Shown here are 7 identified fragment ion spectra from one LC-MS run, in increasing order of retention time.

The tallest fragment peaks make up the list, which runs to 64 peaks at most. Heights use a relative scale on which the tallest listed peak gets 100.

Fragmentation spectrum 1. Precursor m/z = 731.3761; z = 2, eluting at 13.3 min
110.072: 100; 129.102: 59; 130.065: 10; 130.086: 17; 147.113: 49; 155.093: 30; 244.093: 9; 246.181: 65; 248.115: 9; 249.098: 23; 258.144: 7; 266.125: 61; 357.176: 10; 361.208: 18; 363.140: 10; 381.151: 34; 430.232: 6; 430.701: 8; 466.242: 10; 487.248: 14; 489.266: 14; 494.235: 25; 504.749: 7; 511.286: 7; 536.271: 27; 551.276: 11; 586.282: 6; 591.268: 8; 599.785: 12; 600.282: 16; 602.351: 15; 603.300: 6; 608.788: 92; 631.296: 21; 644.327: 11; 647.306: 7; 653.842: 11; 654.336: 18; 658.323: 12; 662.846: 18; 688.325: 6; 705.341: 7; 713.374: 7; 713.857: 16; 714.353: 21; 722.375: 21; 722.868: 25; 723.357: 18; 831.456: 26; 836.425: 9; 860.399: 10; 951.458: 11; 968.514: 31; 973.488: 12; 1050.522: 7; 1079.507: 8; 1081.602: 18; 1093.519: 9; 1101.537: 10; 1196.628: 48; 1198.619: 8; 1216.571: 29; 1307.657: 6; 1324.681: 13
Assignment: HQDIHTQLQDVK [almost certain]
Elemental formula: C62H100N20O21; Precursor error: +0.3 ppm; Share of listed intensity explained: 80%
Fragment assignments: 110.072 immonium H, 129.102 y1-H2O, 130.086 y1-NH3, 147.113 y1, 244.093 int(QD), 246.181 y2, 248.115 b2-H2O, 249.098 b2-NH3, 266.125 b2, 357.176 int(QDI), 361.208 y3, 363.140 b3-H2O, 381.151 b3, 430.701 b7^2, 466.242 a4, 487.248 b8^2, 489.266 y4, 494.235 b4, 551.276 b9^2, 599.785 b10-H2O^2, 600.282 b10-H2O^2 M+1, 602.351 y5, 603.300 a5, 608.788 b10^2, 631.296 b5, 653.842 y11-H2O^2, 654.336 y11-NH3^2, 658.323 b11^2, 662.846 y11^2, 722.375 precursor-H2O^2, 722.868 precursor-NH3^2, 831.456 y7, 860.399 b7, 968.514 y8, 973.488 b8, 1081.602 y9, 1101.537 b9, 1196.628 y10, 1216.571 b10, 1307.657 y11-NH3, 1324.681 y11

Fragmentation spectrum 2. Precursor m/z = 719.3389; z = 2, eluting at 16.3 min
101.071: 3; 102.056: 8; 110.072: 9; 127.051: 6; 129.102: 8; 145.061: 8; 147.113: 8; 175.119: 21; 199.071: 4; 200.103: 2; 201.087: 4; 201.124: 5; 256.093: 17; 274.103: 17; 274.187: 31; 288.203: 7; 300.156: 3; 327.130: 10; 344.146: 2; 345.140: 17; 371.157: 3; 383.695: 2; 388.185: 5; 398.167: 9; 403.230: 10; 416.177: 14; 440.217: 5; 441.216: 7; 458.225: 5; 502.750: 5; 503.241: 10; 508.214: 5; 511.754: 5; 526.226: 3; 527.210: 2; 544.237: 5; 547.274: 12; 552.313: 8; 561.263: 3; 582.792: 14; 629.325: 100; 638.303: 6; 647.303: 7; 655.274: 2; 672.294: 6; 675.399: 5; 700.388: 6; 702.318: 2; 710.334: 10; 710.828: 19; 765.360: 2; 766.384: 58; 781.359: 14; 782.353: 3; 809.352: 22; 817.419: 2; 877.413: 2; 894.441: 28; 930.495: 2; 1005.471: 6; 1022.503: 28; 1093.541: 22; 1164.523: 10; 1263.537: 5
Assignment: GSEAAQQHPEEVR [almost certain]
Elemental formula: C58H92N20O23; Precursor error: -0.8 ppm; Share of listed intensity explained: 83%
Fragment assignments: 101.071 immonium Q, 102.056 immonium E, 110.072 immonium H, 127.051 b2-H2O, 145.061 b2, 175.119 y1, 200.103 int(AQ), 201.087 int(EA), 256.093 b3-H2O, 274.103 b3, 274.187 y2, 327.130 b4-H2O, 345.140 b4, 383.695 y6^2, 388.185 a5, 398.167 b5-H2O, 403.230 y3, 416.177 b5, 502.750 y8-H2O^2, 503.241 y8-NH3^2, 511.754 y8^2, 526.226 b6-H2O, 527.210 b6-NH3, 544.237 b6, 547.274 y9^2, 582.792 y10^2, 629.325 y5, 638.303 y11-H2O^2, 655.274 b7-NH3, 672.294 b7, 710.334 precursor-H2O^2, 710.828 precursor-NH3^2, 766.384 y6, 781.359 a8, 809.352 b8, 877.413 y7-NH3, 894.441 y7, 1005.471 y8-NH3, 1022.503 y8, 1093.541 y9

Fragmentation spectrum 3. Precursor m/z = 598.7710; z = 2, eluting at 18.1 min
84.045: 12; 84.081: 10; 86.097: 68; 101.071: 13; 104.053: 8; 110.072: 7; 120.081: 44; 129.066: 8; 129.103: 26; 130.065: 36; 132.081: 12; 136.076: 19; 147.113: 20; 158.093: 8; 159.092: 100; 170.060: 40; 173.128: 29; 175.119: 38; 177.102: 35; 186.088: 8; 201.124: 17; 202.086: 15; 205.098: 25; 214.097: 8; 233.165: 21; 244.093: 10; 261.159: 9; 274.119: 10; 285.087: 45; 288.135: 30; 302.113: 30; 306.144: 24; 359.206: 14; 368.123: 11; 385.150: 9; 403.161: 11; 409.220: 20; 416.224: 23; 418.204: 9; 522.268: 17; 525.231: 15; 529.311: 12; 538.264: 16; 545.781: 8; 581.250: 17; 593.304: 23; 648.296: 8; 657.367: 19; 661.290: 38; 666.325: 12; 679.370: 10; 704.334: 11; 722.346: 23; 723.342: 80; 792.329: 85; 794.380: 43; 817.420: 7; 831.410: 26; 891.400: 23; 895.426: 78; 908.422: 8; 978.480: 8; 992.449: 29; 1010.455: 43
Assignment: WDTAGQESFR [almost certain]
Elemental formula: C52H73N15O18; Precursor error: +1.4 ppm; Share of listed intensity explained: 39%
Fragment assignments: 84.045 immonium E-H2O, 101.071 immonium Q, 120.081 immonium F, 158.093 y1-NH3, 159.092 immonium W, 175.119 y1, 274.119 a2, 302.113 b2, 385.150 b3-H2O, 403.161 b3, 409.220 y3, 538.264 y4, 666.325 y5, 723.342 y6, 794.380 y7, 895.426 y8, 992.449 y9-H2O, 1010.455 y9

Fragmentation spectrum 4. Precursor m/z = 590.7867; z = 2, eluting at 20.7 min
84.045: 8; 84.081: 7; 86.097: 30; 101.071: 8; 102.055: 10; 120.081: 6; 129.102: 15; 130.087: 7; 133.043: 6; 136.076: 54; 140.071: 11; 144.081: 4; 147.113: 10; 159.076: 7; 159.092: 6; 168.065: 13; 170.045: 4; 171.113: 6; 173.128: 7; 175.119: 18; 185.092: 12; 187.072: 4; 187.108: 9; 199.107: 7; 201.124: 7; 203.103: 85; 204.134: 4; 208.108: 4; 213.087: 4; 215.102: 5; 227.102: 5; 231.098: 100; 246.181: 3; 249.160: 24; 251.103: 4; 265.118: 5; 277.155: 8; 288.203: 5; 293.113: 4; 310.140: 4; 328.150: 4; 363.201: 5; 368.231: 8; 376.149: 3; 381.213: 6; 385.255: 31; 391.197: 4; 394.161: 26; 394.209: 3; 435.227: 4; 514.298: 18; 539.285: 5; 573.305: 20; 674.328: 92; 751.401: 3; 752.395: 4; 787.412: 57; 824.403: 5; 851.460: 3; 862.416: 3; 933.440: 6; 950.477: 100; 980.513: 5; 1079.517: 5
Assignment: TEYLC[+57.0215]EPLR [almost certain]
Elemental formula: C51H81N13O17S; Precursor error: -0.5 ppm; Share of listed intensity explained: 75%
Fragment assignments: 84.045 immonium E-H2O, 86.097 immonium L/I, 102.055 immonium E, 133.043 immonium C(cam), 136.076 immonium Y, 175.119 y1, 199.107 int(EP-CO), 203.103 a2, 213.087 b2-H2O, 227.102 int(EP), 231.098 b2, 249.160 int(YL-CO), 265.118 int(EY-CO), 277.155 int(YL), 288.203 y2, 293.113 int(EY), 368.231 y3-NH3, 376.149 b3-H2O, 385.255 y3, 394.161 b3, 394.209 y6^2, 514.298 y4, 674.328 y5, 787.412 y6, 950.477 y7, 1079.517 y8

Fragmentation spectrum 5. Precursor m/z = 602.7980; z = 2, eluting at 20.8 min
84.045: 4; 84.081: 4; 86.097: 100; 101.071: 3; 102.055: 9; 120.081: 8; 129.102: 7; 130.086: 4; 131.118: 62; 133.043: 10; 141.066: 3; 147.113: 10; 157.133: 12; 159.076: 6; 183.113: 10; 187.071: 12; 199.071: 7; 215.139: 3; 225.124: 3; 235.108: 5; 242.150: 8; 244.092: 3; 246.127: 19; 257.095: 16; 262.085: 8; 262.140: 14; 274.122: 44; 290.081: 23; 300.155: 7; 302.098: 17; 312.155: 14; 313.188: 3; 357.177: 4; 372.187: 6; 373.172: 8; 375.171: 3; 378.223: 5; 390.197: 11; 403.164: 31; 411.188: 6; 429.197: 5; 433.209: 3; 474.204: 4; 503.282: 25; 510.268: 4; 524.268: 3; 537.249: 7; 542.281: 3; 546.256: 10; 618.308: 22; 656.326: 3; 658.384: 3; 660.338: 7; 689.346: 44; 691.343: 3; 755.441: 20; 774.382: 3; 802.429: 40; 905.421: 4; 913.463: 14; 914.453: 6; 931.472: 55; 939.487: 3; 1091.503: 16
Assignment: LC[+57.0215]ELADLQDK [almost certain]
Elemental formula: C50H85N13O19S; Precursor error: +0.8 ppm; Share of listed intensity explained: 72%
Fragment assignments: 84.045 immonium E-H2O, 84.081 immonium K-NH3, 86.097 immonium L/I, 101.071 immonium Q, 102.055 immonium E, 129.102 y1-H2O, 130.086 y1-NH3, 133.043 immonium C(cam), 147.113 y1, 159.076 int(AD-CO), 187.071 int(AD), 242.150 int(LQ), 244.092 int(QD), 246.127 a2, 262.085 int(C[+57.0215]E-CO), 262.140 y2, 274.122 b2, 290.081 int(C[+57.0215]E), 300.155 int(LAD), 357.177 int(DLQ), 372.187 y3-H2O, 373.172 y3-NH3, 375.171 a3, 390.197 y3, 403.164 b3, 429.197 int(ELAD), 474.204 int(C[+57.0215]ELA), 503.282 y4, 537.249 y9-H2O^2, 546.256 y9^2, 618.308 y5, 689.346 y6, 802.429 y7, 913.463 y8-H2O, 914.453 y8-NH3, 931.472 y8, 1091.503 y9

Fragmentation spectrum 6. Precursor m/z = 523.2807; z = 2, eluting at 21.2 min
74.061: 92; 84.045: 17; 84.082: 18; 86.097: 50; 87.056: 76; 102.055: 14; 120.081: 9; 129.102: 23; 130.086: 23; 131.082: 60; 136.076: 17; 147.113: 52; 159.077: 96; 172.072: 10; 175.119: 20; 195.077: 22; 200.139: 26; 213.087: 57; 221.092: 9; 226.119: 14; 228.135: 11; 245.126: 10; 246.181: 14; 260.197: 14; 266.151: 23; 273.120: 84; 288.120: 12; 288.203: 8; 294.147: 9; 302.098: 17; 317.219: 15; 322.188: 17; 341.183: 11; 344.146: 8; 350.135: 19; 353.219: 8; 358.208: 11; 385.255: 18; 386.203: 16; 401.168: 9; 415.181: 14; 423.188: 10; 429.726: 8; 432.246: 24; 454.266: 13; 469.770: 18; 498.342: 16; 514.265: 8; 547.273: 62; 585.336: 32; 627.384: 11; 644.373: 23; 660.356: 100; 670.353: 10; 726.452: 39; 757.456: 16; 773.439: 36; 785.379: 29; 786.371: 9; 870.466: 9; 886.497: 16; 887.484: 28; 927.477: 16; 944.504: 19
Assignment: TGNLLDDAVK [almost certain]
Elemental formula: C44H76N12O17; Precursor error: +1.6 ppm; Share of listed intensity explained: 64%
Fragment assignments: 74.061 a1, 84.082 immonium K-NH3, 86.097 immonium L/I, 87.056 immonium N, 129.102 y1-H2O, 130.086 y1-NH3, 131.082 a2, 147.113 y1, 159.077 b2, 172.072 int(GN), 200.139 int(NL-CO), 228.135 int(NL), 245.126 a3, 246.181 y2, 273.120 b3, 302.098 int(DDA), 317.219 y3, 344.146 int(LDD), 358.208 a4, 386.203 b4, 401.168 int(DDAV), 415.181 int(LDDA), 432.246 y4, 547.273 y5, 660.356 y6, 773.439 y7, 887.484 y8, 927.477 y9-NH3, 944.504 y9

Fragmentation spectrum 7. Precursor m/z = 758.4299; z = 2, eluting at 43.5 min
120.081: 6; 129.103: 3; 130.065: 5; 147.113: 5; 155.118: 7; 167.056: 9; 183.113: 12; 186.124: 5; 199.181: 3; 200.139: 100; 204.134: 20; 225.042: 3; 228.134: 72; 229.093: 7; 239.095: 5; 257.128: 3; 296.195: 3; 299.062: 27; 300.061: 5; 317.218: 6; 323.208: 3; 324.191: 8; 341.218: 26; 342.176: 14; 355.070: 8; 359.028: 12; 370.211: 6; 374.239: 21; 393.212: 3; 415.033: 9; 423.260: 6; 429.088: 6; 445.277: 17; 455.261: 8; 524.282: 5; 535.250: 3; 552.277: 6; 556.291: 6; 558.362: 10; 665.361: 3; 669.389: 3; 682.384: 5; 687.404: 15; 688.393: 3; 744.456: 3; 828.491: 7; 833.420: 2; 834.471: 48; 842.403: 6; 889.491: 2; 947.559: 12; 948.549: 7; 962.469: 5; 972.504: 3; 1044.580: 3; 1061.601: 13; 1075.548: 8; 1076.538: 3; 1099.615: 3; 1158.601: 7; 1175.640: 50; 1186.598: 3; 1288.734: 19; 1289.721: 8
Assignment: NLINNIFELAGLGK [almost certain]
Elemental formula: C69H114N18O20; Precursor error: -0.3 ppm; Share of listed intensity explained: 70%
Fragment assignments: 120.081 immonium F, 129.103 y1-H2O, 147.113 y1, 186.124 y2-H2O, 200.139 a2, 204.134 y2, 228.134 b2, 229.093 int(NN), 317.218 y3, 323.208 b3-H2O, 324.191 b3-NH3, 341.218 b3, 342.176 int(INN), 374.239 y4, 445.277 y5, 455.261 b4, 552.277 b5-NH3, 558.362 y6, 665.361 b6-NH3, 669.389 y7-H2O, 682.384 b6, 687.404 y7, 834.471 y8, 947.559 y9, 1044.580 y10-NH3, 1061.601 y10, 1175.640 y11, 1288.734 y12

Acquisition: Biological source: Homo sapiens. Conditions of this sample: run type: fraction series; strain: Hep3B; material: cells; health: hepatocellular carcinoma; method: Q Exactive, data-dependent LC-MS/MS; fraction: fraction 22. Peptide fragmentation: HCD.